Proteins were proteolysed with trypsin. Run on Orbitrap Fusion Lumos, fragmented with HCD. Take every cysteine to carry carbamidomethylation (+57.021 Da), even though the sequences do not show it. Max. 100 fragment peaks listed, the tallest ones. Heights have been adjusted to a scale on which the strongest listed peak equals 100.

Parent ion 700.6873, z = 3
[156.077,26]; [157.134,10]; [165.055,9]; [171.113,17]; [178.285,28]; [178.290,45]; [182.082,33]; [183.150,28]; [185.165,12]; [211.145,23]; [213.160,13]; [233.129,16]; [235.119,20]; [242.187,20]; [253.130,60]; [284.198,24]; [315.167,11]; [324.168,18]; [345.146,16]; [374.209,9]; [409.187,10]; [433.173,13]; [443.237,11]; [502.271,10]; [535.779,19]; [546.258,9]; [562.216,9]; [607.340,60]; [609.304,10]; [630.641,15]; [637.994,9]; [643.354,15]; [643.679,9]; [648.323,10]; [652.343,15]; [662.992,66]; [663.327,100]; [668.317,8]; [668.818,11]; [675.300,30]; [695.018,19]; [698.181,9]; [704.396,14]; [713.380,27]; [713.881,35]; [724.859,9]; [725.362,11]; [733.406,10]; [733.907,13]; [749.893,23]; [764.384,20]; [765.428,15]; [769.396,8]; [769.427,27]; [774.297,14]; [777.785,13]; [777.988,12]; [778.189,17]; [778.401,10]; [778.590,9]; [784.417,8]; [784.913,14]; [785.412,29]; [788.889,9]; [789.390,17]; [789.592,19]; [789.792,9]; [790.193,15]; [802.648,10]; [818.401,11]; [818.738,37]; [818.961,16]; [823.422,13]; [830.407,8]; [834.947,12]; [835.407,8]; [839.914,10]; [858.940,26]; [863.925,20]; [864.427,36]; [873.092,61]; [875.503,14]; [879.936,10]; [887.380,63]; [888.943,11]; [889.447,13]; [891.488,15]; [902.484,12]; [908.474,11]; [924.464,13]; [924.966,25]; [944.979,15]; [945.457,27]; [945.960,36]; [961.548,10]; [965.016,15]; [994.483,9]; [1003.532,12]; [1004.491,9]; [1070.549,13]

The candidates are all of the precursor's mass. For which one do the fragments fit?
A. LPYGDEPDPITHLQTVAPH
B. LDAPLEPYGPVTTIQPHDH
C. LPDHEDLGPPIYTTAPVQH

The answer is A. For the b and y ions, the match counts are 23 for A, 1 for B and 5 for C.

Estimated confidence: high
Matched peaks: y1 = 156.077, y2 = 253.130, y3 = 324.168, y6 = 652.343, y7 = 765.428, y8 = 902.484, y9 = 1003.532, y9++ = 502.271, y11++ = 607.340, y13++ = 713.380, y15++ = 835.407, y16++ = 863.925, y17++ = 945.457, y17+++ = 630.641, y18+++ = 662.992, b2 = 211.145, b3 = 374.209, b5 = 546.258, b6 = 675.300, b8 = 887.380, b12++ = 668.317, b13++ = 724.859, b14++ = 788.889, b16++ = 888.943, b17++ = 924.464, y2-H2O = 235.119, y8-NH3++ = 443.237, b15-H2O++ = 830.407, b16-H2O++ = 879.936, a2 = 183.150, precursor-NH3+++ = 695.018, int. PYGD = 433.173, int. PYGDE = 562.216, y18+++ M+1 = 663.327, b12++ M+1 = 668.818, y13++ M+1 = 713.881, b13++ M+1 = 725.362, b14++ M+1 = 789.390, y16++ M+1 = 864.427, b16++ M+1 = 889.447, b17++ M+1 = 924.966, y17++ M+1 = 945.960